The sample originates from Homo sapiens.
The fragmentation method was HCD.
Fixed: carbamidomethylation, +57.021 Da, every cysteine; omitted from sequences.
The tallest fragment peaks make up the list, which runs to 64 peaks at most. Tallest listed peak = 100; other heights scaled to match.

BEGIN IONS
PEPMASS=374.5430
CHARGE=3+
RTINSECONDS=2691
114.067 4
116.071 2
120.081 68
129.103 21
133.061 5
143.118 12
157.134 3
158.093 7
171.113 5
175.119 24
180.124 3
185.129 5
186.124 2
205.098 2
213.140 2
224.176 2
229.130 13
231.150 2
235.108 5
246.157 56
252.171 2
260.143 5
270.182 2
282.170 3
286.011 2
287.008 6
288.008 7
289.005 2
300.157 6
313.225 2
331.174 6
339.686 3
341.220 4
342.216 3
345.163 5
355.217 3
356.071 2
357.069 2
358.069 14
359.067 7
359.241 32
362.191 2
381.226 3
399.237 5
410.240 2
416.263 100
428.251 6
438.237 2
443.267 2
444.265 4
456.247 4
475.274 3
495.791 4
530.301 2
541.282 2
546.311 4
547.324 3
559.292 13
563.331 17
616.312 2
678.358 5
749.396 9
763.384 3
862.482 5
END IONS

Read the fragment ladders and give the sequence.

The uncharged mass of the precursor at m/z 374.5430 (3+) is 1120.607 Da.

y ions: C-terminus first, starting mass water plus a proton (19.018):
y1 175.119: +156.101 = R
y2 246.157: +71.038 = A
y3 359.241: +113.084 = L/I
y4 416.263: +57.022 = G
y5 563.331: +147.068 = F
y6 678.358: +115.027 = D
y7 749.396: +71.038 = A
y8 862.482: +113.086 = L/I
Remainder from the last y ion to MH+: 259.13 = a gap, perhaps K + M

Starting from a proton (1.007), the b series reads from the N-terminus:
b2 260.143: +259.136 = a gap, perhaps K + M
b4 444.265: +184.122 = a gap, perhaps A + L/I
b5 559.292: +115.027 = D
b7 763.384: +204.092 = a gap, perhaps F + G
What remains between the final b ion and the whole peptide (MH+, less water)? 340.22 = an unresolved gap

Putting the steps together: <gap 259.136>LADFGLAR. This is not a full sequence. I and L are not distinguished.

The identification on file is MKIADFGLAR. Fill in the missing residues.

259.136 Da is MK, whose residues add up to 259.135.
Calculated mass 1120.606 Da; observed 1120.607 Da.

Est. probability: 0.99
Labelled peaks:
  175.12 y1
  246.16 y2
  359.24 y3
  180.12 y3^2+
  416.26 y4
  563.33 y5
  282.17 y5^2+
  678.36 y6
  339.69 y6^2+
  749.40 y7
  862.48 y8
  495.79 y9^2+
  260.14 b2
  444.27 b4
  559.29 b5
  763.38 b7
  158.09 y1-NH3
  229.13 y2-NH3
  342.22 y3-NH3
  399.24 y4-NH3
  331.17 y6-NH3^2+
  355.22 b3-H2O
  541.28 b5-H2O
  143.12 int(GL-CO)
  157.13 int(IA-CO)
  171.11 int(GL)
  185.13 int(IA)
  205.10 int(FG)
  300.16 int(IAD)
  313.23 int(KIA)
  428.25 int(KIAD)
  120.08 immonium F